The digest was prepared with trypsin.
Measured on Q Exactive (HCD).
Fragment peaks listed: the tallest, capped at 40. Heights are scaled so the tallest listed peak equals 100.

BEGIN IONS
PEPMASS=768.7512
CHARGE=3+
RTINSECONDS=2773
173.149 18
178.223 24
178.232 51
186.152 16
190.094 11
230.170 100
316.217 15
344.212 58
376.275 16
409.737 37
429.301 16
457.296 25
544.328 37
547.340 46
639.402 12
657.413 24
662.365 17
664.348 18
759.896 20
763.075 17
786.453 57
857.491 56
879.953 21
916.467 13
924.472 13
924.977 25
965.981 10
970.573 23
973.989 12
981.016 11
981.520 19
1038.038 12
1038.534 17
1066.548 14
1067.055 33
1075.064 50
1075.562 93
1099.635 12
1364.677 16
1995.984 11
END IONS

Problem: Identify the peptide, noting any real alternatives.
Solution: [TMT6plex]-NLSLEAIQLC[Carbamidomethyl]DRDGNK[TMT6plex] (confidence 0.99)

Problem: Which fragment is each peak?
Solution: 230.170 -> tag ion, 316.217 -> a1, 344.212 -> b1, 376.275 -> y1, 409.737 -> y5++, 429.301 -> a2, 457.296 -> b2, 544.328 -> b3, 547.340 -> y3, 639.402 -> b4-H2O, 657.413 -> b4, 662.365 -> y4, 759.896 -> y11++, 763.075 -> p-NH3+++, 786.453 -> b5, 857.491 -> b6, 916.467 -> y6-NH3, 924.472 -> y14++, 924.977 -> y14++ 13C, 970.573 -> b7, 981.016 -> y15++, 981.520 -> y15++ 13C

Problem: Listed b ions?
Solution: b1, b2, b3, b4, b5, b6 and b7.

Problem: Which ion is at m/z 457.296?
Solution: The ion b2 accounts for m/z 457.296: the first 2 residues (NL), charge 1+.

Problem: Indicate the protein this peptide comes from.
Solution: Phytanoyl-CoA hydroxylase-interacting protein-like (Phyhipl, Q6AYN4), residues 22 to 37.

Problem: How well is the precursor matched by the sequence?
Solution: Taking 768.7509 as the calculated m/z, the error equals +0.4 ppm.